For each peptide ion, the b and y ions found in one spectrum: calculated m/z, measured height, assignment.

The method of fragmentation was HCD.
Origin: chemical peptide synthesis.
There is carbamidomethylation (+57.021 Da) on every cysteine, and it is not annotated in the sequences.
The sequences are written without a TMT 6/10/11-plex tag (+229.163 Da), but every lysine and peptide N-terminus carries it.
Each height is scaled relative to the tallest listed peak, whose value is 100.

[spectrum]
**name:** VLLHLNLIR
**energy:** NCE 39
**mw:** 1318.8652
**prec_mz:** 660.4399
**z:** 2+
175.119=53% = y1 | 288.203=6% = y2 | 329.239=64% = b1
346.736=49% = b4²⁺ | 383.240=4% = y6²⁺ | 401.287=7% = y3
403.279=22% = b5²⁺ | 442.323=45% = b2 | 460.300=100% = b6²⁺
496.324=2% = y8²⁺ | 515.330=10% = y4 | 516.842=29% = b7²⁺
555.407=56% = b3 | 573.384=6% = b8²⁺ | 628.414=15% = y5
692.466=27% = b4 | 765.473=28% = y6 | 805.550=9% = b5
878.557=25% = y7 | 919.593=11% = b6 | 991.641=43% = y8
1032.677=7% = b7 | 1145.761=8% = b8

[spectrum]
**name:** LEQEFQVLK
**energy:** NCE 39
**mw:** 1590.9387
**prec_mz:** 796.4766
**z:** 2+
343.254=61% = b1 | 376.276=100% = y1 | 472.297=60% = b2
489.360=57% = y2 | 588.428=26% = y3 | 600.355=27% = b3
716.487=15% = y4 | 729.398=45% = b4 | 863.555=16% = y5
876.466=21% = b5 | 992.598=7% = y6 | 1004.525=36% = b6
1103.593=21% = b7 | 1120.656=6% = y7 | 1216.677=7% = b8
1249.699=6% = y8

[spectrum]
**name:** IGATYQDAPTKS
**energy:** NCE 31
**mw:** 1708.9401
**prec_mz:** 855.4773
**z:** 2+
343.254=44% = b1 | 400.276=13% = b2 | 463.308=10% = y2
471.313=24% = b3 | 564.355=4% = y3 | 572.361=21% = b4
661.408=52% = y4 | 732.445=100% = y5 | 735.424=13% = b5
802.956=49% = b11²⁺ | 847.472=27% = y6 | 863.482=13% = b6
975.531=10% = y7 | 978.509=71% = b7 | 1049.547=21% = b8
1138.594=10% = y8 | 1239.642=8% = y9 | 1247.647=2% = b10
1310.679=4% = y10 | 1367.700=14% = y11

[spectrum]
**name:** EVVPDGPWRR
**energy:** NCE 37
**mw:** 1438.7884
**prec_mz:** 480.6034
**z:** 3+
175.119=34% = y1 | 307.680=3% = y4²⁺ | 331.220=6% = y2
336.190=100% = y5²⁺ | 359.213=22% = b1 | 442.230=4% = y7²⁺
458.281=41% = b2 | 541.299=3% = y9²⁺ | 557.350=30% = b3
671.374=7% = y5 | 769.429=26% = b5 | 883.453=4% = y7

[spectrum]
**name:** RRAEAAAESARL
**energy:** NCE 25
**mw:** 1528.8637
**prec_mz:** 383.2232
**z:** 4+
132.102=3% = y1 | 223.640=9% = y4²⁺ | 248.156=15% = b4³⁺
271.835=10% = b5³⁺ | 288.203=9% = y2 | 295.514=34% = b6³⁺
319.193=47% = b7³⁺ | 359.240=29% = y3 | 362.207=45% = b8³⁺
371.730=6% = b4²⁺ | 391.218=6% = b9³⁺ | 407.248=13% = b5²⁺
442.767=77% = b6²⁺ | 446.272=100% = y4 | 466.930=2% = b11³⁺
478.285=89% = b7²⁺ | 542.807=28% = b8²⁺ | 575.315=27% = y5
586.323=2% = b9²⁺ | 646.352=6% = y6